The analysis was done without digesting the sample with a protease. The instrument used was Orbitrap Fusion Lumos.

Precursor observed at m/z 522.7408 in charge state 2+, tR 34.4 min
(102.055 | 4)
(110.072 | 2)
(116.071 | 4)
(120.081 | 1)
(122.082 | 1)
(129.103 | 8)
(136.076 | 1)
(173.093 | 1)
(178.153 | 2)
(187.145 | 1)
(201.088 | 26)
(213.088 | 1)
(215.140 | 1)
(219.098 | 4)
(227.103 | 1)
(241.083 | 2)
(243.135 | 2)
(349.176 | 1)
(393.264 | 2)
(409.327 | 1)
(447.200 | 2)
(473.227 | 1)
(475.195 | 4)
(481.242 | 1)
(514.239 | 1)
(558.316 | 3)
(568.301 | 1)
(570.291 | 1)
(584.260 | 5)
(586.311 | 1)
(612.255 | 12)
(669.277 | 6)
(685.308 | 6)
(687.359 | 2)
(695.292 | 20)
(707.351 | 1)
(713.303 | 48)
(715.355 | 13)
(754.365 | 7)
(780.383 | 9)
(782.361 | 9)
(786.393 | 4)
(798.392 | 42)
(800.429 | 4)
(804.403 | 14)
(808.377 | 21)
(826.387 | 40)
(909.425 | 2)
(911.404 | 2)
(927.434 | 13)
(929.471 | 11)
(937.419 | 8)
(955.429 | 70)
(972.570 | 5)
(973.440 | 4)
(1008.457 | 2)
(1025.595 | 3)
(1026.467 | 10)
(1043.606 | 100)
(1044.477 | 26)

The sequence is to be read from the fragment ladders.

A precursor at m/z 522.7408 with charge 2+ means a neutral mass of 1043.467 Da.

Take water plus a proton (19.018) as the start and read the y series from the C-terminus:
y2 219.098: +200.080 = a gap that could be A + E, or C + P
y? 570.291: +351.193 = a stretch of undetermined residues
y? 707.351: +137.060 = H
y? 804.403: +97.052 = P
The gap from the last y ion to the whole peptide (MH+) is 240.07, which corresponds to a gap that could be C + H

We read the b series from the N-terminus, starting from a proton (1.007):
b2 241.083: +240.076 = a gap that could be C + H
b4 475.195: +234.112 = a gap that could be A + Y, or F + S, or H + P
b5 612.255: +137.060 = H
b6 713.303: +101.048 = T
b7 826.387: +113.084 = L/I
b8 955.429: +129.042 = E
Remaining mass between the last b ion and MH+ - H2O: 71.03 = A

The steps fix [240.076 Da]PHHTLEA, where a mass stands for residues that they leave open. Each L may be isoleucine.

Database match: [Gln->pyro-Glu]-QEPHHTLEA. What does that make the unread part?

Gap 240.076 -> [Gln->pyro-Glu]-QE (240.075)
Peptide mass: 1043.467 Da (calculated).

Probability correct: 99%
Peak assignments: y2 = 219.098, y5 = 570.291, y6 = 707.351, y7 = 804.403, b2 = 241.083, b4 = 475.195, b5 = 612.255, b6 = 713.303, b7 = 826.387, b8 = 955.429, y2-H2O = 201.088, y7-H2O = 786.393, b6-H2O = 695.292, b7-H2O = 808.377, b8-H2O = 937.419, a2 = 213.088, a4 = 447.200, a5 = 584.260, a6 = 685.308, a7 = 798.392, a8 = 927.434, parent = 1044.477, internal-TL-CO = 187.145, internal-TL = 215.140, internal-EP = 227.103, internal-LE = 243.135, internal-PHHT = 473.227, internal-HTLE = 481.242, internal-PHHTL = 586.311, internal-PHHTLE = 715.355, imm(E) = 102.055, imm(H) = 110.072